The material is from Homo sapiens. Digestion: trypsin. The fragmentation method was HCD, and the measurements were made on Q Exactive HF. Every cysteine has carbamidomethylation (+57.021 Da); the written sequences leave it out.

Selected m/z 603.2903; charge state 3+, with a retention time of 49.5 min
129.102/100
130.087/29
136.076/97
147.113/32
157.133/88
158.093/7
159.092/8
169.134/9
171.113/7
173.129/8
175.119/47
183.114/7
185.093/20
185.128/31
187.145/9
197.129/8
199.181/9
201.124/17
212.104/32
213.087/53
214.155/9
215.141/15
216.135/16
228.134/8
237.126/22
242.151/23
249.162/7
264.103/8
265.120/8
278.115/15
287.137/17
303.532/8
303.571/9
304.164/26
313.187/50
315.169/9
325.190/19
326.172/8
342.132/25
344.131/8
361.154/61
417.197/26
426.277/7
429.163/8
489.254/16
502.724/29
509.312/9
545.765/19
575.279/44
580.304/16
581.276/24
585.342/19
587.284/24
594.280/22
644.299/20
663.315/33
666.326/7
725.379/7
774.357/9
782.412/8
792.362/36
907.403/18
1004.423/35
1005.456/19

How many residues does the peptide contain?
It has 16 residues.

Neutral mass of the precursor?
1806.849 Da [(m/z − 1.00728) × 3].

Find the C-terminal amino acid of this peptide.
That is methionine (M).

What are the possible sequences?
{"AIQLTYNPDESSKPNM": "99%"}

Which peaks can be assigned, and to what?
136.076 Imm-Y | 157.133 a2 | 185.128 b2 | 264.103 y2 | 313.187 b3 | 342.132 int(PDE) | 344.131 y3-NH3 | 361.154 y3 | 426.277 b4 | 429.163 int(PDES) | 489.254 y4 | 502.724 y9 2+ | 509.312 b5-H2O | 663.315 y6 | 774.357 y7-H2O | 792.362 y7 | 1004.423 y9

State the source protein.
Fibrinogen gamma chain (FGG, P02679), residues 89 to 104.